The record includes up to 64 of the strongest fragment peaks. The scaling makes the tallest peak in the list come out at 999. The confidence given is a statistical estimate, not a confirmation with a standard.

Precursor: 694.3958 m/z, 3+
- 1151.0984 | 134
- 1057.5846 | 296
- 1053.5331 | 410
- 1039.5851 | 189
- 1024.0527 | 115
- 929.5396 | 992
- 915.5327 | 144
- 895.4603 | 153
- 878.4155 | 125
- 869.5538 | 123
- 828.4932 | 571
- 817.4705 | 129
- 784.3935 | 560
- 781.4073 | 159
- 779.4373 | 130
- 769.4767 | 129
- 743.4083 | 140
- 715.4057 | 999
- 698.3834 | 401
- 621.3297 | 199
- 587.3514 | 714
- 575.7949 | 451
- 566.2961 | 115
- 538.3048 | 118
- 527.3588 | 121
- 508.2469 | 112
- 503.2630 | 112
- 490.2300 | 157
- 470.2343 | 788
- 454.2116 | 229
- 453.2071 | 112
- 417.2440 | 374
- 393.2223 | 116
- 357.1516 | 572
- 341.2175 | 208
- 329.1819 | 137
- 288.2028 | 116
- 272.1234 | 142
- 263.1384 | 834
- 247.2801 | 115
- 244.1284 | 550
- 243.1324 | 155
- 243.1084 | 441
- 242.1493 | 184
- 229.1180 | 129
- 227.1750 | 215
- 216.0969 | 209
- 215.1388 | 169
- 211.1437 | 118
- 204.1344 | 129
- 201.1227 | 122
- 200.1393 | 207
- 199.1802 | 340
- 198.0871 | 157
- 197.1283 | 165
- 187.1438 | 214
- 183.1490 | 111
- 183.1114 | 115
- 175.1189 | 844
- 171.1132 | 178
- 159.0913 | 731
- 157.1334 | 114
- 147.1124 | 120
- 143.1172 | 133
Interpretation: (+57.02)-GQNLLLTNLQTIQGILER - 70%; else anything else - 30%
Fragment ions:
y1+	175.1189
y3+	417.2440
y5+	587.3514
y6+	715.4057
y7+	828.4932
y8+	929.5396
b2+	243.1084
b3+	357.1516
b4+	470.2343
y6-NH3+	698.3834
y9-H2O+	1039.5851
b4-NH3+	453.2071
b5-NH3+	566.2961
b7-H2O+	779.4373
internal GI-CO	143.1172
internal GI	171.1132
internal LT-CO	187.1438
internal LT-H2O	197.1283
internal TN-H2O	198.0871
internal LL-CO	199.1802
internal LT	215.1388
internal TN	216.0969
internal LL	227.1750
internal LQ	242.1493
internal LE	243.1324
internal LTN	329.1819
internal NLL	341.2175

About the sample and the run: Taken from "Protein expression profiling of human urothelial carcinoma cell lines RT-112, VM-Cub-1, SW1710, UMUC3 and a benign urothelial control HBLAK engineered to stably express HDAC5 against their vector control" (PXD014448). In terms of species, the sample is from Homo sapiens. The sample: strain: VM-CUB-1; material: cultured cells; genotype: empty vector control; health: urothelial carcinoma; medium: DMEM GlutaMAX with 10% fetal calf serum. enzyme=trypsin. Spectra were acquired by HCD fragmentation; the instrument was Q Exactive.